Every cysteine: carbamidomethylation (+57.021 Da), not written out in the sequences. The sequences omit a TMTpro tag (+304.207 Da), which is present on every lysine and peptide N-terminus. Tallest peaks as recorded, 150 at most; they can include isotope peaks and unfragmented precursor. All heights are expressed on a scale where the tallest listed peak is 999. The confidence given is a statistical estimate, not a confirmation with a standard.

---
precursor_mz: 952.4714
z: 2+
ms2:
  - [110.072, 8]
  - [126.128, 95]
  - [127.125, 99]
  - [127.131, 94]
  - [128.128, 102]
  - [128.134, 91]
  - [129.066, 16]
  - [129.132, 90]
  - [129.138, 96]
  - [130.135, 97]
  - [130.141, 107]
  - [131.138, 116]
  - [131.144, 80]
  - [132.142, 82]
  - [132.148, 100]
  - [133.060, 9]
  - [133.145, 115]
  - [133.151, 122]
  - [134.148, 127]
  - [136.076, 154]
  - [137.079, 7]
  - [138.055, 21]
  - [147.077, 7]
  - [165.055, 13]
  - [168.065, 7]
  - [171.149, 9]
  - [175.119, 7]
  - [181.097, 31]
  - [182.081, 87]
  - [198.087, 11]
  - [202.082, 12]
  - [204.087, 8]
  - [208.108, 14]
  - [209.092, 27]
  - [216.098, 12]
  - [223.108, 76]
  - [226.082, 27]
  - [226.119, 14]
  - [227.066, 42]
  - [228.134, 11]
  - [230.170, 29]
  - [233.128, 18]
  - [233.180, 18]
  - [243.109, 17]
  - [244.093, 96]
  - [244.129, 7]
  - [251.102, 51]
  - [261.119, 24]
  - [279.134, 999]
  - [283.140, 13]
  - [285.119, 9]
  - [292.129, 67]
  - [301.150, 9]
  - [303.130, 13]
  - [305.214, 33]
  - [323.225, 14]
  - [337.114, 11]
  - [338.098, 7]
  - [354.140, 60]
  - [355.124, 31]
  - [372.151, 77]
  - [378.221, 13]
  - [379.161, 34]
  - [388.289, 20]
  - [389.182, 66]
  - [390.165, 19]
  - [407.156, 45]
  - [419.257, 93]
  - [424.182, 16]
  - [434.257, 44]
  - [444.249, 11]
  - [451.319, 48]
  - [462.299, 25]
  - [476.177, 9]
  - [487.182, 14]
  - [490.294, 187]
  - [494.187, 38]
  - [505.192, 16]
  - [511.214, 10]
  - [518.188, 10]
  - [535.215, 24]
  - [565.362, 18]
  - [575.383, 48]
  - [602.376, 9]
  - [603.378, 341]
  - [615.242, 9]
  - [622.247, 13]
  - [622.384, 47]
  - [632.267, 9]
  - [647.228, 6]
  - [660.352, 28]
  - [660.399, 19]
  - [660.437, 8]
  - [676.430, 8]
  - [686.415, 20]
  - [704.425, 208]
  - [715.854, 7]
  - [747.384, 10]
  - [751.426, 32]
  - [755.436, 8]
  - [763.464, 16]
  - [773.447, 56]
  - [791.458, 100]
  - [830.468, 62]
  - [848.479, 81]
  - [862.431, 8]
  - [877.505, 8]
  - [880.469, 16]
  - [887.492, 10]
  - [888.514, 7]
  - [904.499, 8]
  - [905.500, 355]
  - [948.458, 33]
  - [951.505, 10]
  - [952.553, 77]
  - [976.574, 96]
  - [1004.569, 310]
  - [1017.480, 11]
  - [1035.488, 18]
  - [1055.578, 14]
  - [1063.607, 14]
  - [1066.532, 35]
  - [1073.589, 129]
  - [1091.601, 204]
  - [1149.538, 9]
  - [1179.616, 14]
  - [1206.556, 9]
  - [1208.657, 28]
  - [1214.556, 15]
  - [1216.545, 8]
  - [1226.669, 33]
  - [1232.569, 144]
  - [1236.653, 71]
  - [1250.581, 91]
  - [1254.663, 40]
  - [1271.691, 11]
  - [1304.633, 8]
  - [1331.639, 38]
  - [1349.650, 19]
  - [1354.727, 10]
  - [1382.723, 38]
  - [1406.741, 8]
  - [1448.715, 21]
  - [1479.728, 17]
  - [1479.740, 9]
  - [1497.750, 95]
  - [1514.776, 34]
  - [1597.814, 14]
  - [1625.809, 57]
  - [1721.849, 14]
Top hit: NAITSGGVSYQDQPY 99%
Elemental formula: C77[13C]7H127N19[15N]2O29
Precursor mass error: -0.1 ppm
Intensity explained: 79%
Bonds covered: 14 of 14
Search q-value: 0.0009
Protein's organism: Python bivittatus
Neutral mass: 1902.928 Da
Termini: one end was not made by the enzyme
Residues the ladder does not order: none
Fragment annotation: reporter ion (126.128), reporter ion (127.125), reporter ion (127.131), reporter ion (128.128), reporter ion (128.134), reporter ion (129.132), reporter ion (129.138), reporter ion (130.135), reporter ion (130.141), reporter ion (131.138), reporter ion (131.144), reporter ion (132.142), reporter ion (132.148), reporter ion (133.145), reporter ion (133.151), reporter ion (134.148), immonium Y (136.076), immonium Y iso1 (137.079), y1+ (182.081), int SGG (202.082), int QD-CO (216.098), int SY-CO (223.108), int QP (226.119), int QD (244.093), int GVS (244.129), int SY (251.102), y2+ (279.134), int YQ (292.129), int SGGV (301.150), int TSGG (303.130), cleaved tag (305.214), int QDQ (372.151), int SYQ (379.161), y3-H2O+ (389.182), y3-NH3+ (390.165), int YQD (407.156), b1+ (419.257), a2+ (462.299), b2+ (490.294), int SYQD (494.187), y4-NH3+ (505.192), int YQDQ (535.215), a3+ (575.383), b3+ (603.378), y5-H2O+ (632.267), a4+ (676.430), b4-H2O+ (686.415), b4+ (704.425), a5+ (763.464), b5-H2O+ (773.447), b5+ (791.458), b6-H2O+ (830.468), b6+ (848.479), a7+ (877.505), b7-H2O+ (887.492), b7+ (905.500), a8+ (976.574), b8+ (1004.569), a9+ (1063.607), b9-H2O+ (1073.589), b9+ (1091.601), a10+ (1226.669), b10-H2O+ (1236.653), b10+ (1254.663), a11+ (1354.727), b11+ (1382.723), b12-H2O+ (1479.728), b12+ (1497.750), a13+ (1597.814), b13+ (1625.809)

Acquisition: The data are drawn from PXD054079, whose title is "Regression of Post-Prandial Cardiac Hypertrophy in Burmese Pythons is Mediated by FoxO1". The sample originates from Python bivittatus. Enzyme: trypsin. Spectra from Q Exactive HF-X. The peak lists were processed by MaxQuant, which moves fragments of known charge to their 1+ m/z.